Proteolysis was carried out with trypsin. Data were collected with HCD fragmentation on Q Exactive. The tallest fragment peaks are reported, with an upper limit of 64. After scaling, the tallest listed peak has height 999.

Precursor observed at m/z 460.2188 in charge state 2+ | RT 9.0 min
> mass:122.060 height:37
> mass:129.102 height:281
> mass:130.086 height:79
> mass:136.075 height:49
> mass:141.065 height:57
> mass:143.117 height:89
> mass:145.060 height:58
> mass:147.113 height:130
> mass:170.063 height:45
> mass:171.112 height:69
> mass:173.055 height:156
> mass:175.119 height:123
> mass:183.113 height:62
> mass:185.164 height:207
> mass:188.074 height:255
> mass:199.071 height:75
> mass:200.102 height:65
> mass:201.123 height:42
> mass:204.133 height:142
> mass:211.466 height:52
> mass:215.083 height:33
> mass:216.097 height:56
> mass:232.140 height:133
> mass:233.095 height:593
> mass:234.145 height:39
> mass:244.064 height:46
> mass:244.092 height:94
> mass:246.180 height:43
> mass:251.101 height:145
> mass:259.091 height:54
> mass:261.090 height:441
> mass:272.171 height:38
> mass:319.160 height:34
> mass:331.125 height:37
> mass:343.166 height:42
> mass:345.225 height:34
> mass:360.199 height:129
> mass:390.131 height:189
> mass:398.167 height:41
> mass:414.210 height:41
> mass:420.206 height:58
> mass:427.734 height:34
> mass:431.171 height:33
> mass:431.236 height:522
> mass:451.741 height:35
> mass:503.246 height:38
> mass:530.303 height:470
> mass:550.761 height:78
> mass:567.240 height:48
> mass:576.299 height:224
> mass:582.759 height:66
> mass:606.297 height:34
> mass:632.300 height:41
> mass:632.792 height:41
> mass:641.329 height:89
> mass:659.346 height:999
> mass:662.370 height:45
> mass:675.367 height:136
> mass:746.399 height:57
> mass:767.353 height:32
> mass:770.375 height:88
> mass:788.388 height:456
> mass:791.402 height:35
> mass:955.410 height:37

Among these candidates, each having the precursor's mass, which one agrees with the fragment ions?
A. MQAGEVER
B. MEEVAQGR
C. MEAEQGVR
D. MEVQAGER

Candidate B. Matches (b and y ions) = 2 for A, 9 for B, 4 for C and 4 for D.

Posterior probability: 99%
Assignments:
* 143.117 = int. VA-28
* 171.112 = int. VA
* 175.119 = y1
* 200.102 = int. AQ
* 232.140 = y2
* 233.095 = a2
* 259.091 = int. EE
* 261.090 = b2
* 360.199 = y3
* 390.131 = b3
* 414.210 = y4-17
* 431.236 = y4
* 530.303 = y5
* 641.329 = y6-18
* 659.346 = y6
* 770.375 = y7-18
* 788.388 = y7